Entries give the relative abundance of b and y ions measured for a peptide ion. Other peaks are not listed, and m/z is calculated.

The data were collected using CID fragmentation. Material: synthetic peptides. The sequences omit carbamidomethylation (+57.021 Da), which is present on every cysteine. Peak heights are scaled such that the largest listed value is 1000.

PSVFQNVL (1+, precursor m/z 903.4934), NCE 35
431.229(30) <b4+>
473.272(30) <y4+>
559.287(150) <b5+>
620.340(40) <y5+>
673.330(160) <b6+>
719.409(20) <y6+>
772.399(1000) <b7+>

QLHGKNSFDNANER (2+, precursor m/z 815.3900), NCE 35
379.209(62) <b3+>
603.284(812) <y5+>
626.289(125) <y11++>
694.819(1000) <y12++>
718.311(125) <y6+>
865.380(125) <y7+>
952.412(188) <y8+>
1027.496(188) <b9+>
1066.455(312) <y9+>
1194.550(62) <y10+>
1251.571(250) <y11+>
1388.630(62) <y12+>

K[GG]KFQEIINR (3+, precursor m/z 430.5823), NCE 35
175.119(20) <y1+>
201.627(20) <y3++>
258.169(90) <y4++>
289.162(170) <y2+>
322.690(10) <y5++>
323.687(60) <b4++>
371.240(70) <b2+>
386.719(320) <y6++>
388.208(180) <b5++>
402.246(1000) <y3+>
444.751(270) <b6++>
460.253(30) <y7++>
501.293(70) <b7++>
515.330(300) <y4+>
518.309(30) <b3+>
524.301(40) <y8++>
644.373(190) <y5+>
646.367(40) <b4+>
775.410(110) <b5+>
888.494(20) <b6+>